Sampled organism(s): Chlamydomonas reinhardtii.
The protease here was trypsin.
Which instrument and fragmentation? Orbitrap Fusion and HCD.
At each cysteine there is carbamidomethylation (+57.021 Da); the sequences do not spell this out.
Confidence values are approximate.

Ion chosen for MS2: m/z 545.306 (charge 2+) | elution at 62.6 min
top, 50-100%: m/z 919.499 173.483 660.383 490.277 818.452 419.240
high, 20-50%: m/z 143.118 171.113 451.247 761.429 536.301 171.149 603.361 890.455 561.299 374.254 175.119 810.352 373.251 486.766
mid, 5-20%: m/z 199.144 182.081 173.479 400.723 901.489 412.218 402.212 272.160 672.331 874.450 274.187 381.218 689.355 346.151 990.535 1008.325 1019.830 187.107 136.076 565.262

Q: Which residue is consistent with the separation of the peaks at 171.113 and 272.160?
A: The gap equals 101.047 and corresponds to threonine (T), which has a residue mass of 101.048.

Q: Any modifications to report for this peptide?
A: No reportable modification.

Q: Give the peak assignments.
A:
175.119 y1 +R
419.240 y3 +PF
490.277 y4 +A
603.361 y5 +I
660.383 y6 +G
761.429 y7 +T
381.218 y7++
818.452 y8 +G
919.499 y9 +T
990.535 y10 +A
171.113 b2 +VA
272.160 b3 +T
402.212 y3-NH3
400.723 y8-H2O++
901.489 y9-H2O
451.247 y9-H2O++
486.766 y10-H2O++
412.218 b5-H2O
143.118 a2
536.301 p-H2O++

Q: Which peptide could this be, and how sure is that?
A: {"VATGTGIAPFR": "99%"}

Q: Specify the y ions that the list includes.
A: y1, y3, y4, y5, y6, y7, y8, y9 and y10.

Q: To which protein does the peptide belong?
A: Ferredoxin--NADP reductase, chloroplastic (PETH, P53991), residues 209 to 219; number of other genes with the same peptide: 3.

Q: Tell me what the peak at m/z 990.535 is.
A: The signal at m/z 990.535 corresponds to y10, namely the last 10 residues (ATGTGIAPFR), charge 1+.